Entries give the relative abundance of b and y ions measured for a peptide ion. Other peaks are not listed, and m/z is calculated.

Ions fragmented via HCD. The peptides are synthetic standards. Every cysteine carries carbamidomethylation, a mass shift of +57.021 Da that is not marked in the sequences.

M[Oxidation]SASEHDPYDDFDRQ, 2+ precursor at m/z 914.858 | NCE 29
147.076;1 (y1+),
235.075;10 (b2+),
303.178;18 (y2+),
306.112;8 (b3+),
393.144;3 (b4+),
418.204;3 (y3+),
522.186;3 (b5+),
565.273;20 (y4+),
654.268;14 (y10++),
659.245;11 (b6+),
680.300;19 (y5+),
718.789;2 (y11++),
762.305;10 (y12++),
774.272;33 (b7+),
795.327;6 (y6+),
797.824;9 (y13++),
841.340;7 (y14++),
841.823;8 (b14++),
958.390;4 (y7+),
1034.388;2 (b9+),
1055.443;100 (y8+),
1149.415;6 (b10+),
1170.470;24 (y9+),
1264.442;5 (b11+),
1307.529;17 (y10+),
1436.571;5 (y11+),
1523.603;8 (y12+),
1526.538;3 (b13+),
1594.641;1 (y13+)

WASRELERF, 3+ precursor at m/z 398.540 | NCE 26
166.086;1 (y1+),
226.119;1 (y3++),
258.124;1 (b2+),
282.661;1 (y4++),
322.187;1 (y2+),
425.233;1 (y6++),
451.230;3 (y3+),
468.749;21 (y7++),
504.267;100 (y8++),
564.314;1 (y4+),
693.357;1 (y5+)

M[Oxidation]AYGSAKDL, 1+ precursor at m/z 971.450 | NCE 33
219.080;75 (b2+),
375.224;100 (y3+),
382.143;58 (b3+),
439.165;13 (b4+),
446.261;50 (y4+),
526.197;19 (b5+),
590.314;59 (y6+),
753.378;73 (y7+),
824.415;38 (y8+),
840.356;20 (b8+)

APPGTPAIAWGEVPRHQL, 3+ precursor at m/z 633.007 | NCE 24
132.102;4 (y1+),
169.097;34 (b2+),
260.160;2 (y2+),
266.150;2 (b3+),
323.171;1 (b4+),
325.690;3 (y5++),
375.224;2 (y6++),
397.219;2 (y3+),
424.219;7 (b5+),
468.257;3 (y8++),
521.272;1 (b6+),
561.296;2 (y9++),
592.309;1 (b7+),
596.815;2 (y10++),
650.373;20 (y5+),
653.357;2 (y11++),
705.393;4 (b8+),
737.402;21 (y13++),
749.442;4 (y6+),
776.430;3 (b9+),
787.926;2 (y14++),
816.436;5 (y15++),
864.963;100 (y16++),
878.484;3 (y7+),
883.460;1 (b17++),
913.489;1 (y17++),
935.506;11 (y8+),
1121.585;7 (y9+),
1148.573;1 (b12+),
1192.622;6 (y10+)

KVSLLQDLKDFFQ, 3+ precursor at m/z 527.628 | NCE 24
147.076;100 (y1+),
228.171;4 (b2+),
271.189;4 (b5++),
294.145;13 (y2+),
315.203;2 (b3+),
335.218;9 (b6++),
392.732;6 (b7++),
399.213;3 (y6++),
428.287;22 (b4+),
456.727;2 (y7++),
520.756;7 (y8++),
541.371;38 (b5+),
570.835;10 (b10++),
644.369;71 (b11++),
669.429;10 (b6+),
684.335;14 (y5+),
717.903;89 (b12++),
784.456;15 (b7+),
797.419;8 (y6+),
897.540;13 (b8+),
912.446;20 (y7+),
1025.635;2 (b9+)

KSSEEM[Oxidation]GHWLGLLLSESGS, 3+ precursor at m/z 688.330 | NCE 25
106.050;39 (y1+),
163.071;32 (y2+),
250.103;31 (y3+),
379.146;6 (y4+),
466.178;15 (y5+),
544.727;5 (b9++),
561.251;4 (b5+),
629.780;5 (b11++),
686.322;50 (b12++),
742.864;97 (b13++),
799.406;100 (b14++),
842.922;47 (b15++),
907.443;52 (b16++),
950.959;35 (b17++),
979.470;21 (b18++)

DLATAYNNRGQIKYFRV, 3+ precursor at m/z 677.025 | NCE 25
229.118;49 (b2+),
274.187;4 (y2+),
300.155;24 (b3+),
401.203;7 (b4+),
472.240;6 (b5+),
584.319;6 (y4+),
640.865;5 (y10++),
697.886;22 (y11++),
712.414;8 (y5+),
779.418;53 (y12++),
814.936;51 (y13++),
865.460;100 (y14++),
900.979;93 (y15++)

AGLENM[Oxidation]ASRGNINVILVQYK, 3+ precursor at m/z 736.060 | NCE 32
129.066;6 (b2+),
147.113;35 (y1+),
242.150;47 (b3+),
310.176;58 (y2+),
371.193;16 (b4+),
438.235;52 (y3+),
537.303;46 (y4+),
559.256;34 (b11++),
615.798;15 (b12++),
650.387;98 (y5+),
672.820;30 (b13++),
722.354;22 (b14++),
752.436;25 (y13++),
763.471;100 (y6+),
787.954;38 (y14++),
861.472;17 (y15++),
862.540;44 (y7+),
918.493;57 (y16++),
976.583;41 (y8+),
983.015;39 (y17++),
1117.505;23 (b11+)